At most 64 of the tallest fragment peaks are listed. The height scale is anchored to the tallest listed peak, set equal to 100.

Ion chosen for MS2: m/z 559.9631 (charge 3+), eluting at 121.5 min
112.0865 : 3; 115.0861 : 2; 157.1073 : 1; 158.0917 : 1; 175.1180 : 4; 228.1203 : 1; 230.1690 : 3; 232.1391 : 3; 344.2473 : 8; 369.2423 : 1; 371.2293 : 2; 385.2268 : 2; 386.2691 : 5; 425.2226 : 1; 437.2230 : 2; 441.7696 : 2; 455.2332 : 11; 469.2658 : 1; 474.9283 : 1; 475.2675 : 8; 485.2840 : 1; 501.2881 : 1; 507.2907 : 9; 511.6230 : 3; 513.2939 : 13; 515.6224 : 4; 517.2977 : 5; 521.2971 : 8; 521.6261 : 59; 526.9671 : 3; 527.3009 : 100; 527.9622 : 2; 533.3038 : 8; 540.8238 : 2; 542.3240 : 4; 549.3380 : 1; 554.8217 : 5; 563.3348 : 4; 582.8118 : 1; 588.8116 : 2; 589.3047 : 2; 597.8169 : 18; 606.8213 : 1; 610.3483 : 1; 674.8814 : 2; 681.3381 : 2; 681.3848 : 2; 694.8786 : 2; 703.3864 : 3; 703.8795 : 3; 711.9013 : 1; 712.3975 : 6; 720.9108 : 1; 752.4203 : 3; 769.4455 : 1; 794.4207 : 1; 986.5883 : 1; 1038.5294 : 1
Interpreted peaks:
112.0865 imm R-NH3
157.1073 y(1)-H2O
158.0917 y(1)-NH3
175.1180 y(1)
228.1203 y(5)-H3PO4^2
230.1690 intact tag
232.1391 y(2)
385.2268 b(6)^2
386.2691 b(1)
441.7696 b(7)^2
455.2332 y(5)-H3PO4
485.2840 b(8)^2
527.3009 parent-H3PO4^3
554.8217 b(9)-NH3^2
563.3348 b(9)^2
597.8169 y(13)-H3PO4^2
610.3483 b(4)-NH3
674.8814 b(12)-H3PO4^2
681.3848 b(5)-NH3
703.3864 b(13)-H3PO4^2
752.4203 b(6)-NH3
769.4455 b(6)
First choice: (+229.16)-RPGSAALSRPGS(+79.97)GR - very strong
Modifications: a TMT 6/10/11-plex tag on the N-terminus and phosphorylation on S12
Elemental formula: C63[13C]4H118N24[15N]O23P
Precursor error: +0.0 ppm
Explained intensity: 50%
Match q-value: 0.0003
From protein: Uncharacterized protein (CHLRE_06g272350v5, A0A2K3DNE6)
Organism: Chlamydomonas reinhardtii
Stretches of unproven order: P2-A6, P10-S12

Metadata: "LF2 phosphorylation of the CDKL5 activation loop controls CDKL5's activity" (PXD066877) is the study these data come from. The sample was taken from Chlamydomonas reinhardtii. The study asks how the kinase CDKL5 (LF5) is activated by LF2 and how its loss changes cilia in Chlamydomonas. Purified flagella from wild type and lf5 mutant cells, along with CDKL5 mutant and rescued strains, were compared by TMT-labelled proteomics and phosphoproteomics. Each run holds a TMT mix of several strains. Experimental condition: method: TMT 6-plex, Q Exactive Plus. Proteins were subjected to digestion with trypsin. MS/MS fragmentation: HCD.